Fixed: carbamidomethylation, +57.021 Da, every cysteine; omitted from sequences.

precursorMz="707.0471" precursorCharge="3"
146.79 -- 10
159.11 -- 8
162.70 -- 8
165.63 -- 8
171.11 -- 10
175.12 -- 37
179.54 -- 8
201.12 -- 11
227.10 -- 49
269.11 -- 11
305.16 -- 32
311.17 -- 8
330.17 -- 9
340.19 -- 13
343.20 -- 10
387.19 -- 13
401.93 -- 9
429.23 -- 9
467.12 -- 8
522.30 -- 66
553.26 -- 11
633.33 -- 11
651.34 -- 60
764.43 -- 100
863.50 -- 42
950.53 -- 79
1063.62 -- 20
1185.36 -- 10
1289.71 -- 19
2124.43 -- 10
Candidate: AVTGLDTTAPELSVIESIFR [probable, 90%]
Molecular formula: C94H155N23O32; Precursor mass error: -0.7 ppm; Matched intensity: 84%; Backbone bonds with an ion: 9 of 19; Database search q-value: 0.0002; Protein: Eukaryotic translation initiation factor 6 (TIF6, Q12522); Position in protein: 204-223; Measured neutral mass: 2118.119 Da
Labelled peaks:
y1 175.12
y4 522.30
y5 651.34
y6 764.43
y7 863.50
y8 950.53
y9 1063.62
y11 1289.71
b2 171.11
y2-NH3 305.16
y5-H2O 633.33
b4-H2O 311.17
int. VT 201.12
int. PE 227.10
int. LDT 330.17
int. PEL 340.19
int. TGLD 387.19
int. ELSV 429.23

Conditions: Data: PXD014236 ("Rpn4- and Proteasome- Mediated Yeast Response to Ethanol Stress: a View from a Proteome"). Organism of origin: Saccharomyces cerevisiae. The proteins had been digested by trypsin. Recorded on Q Exactive HF.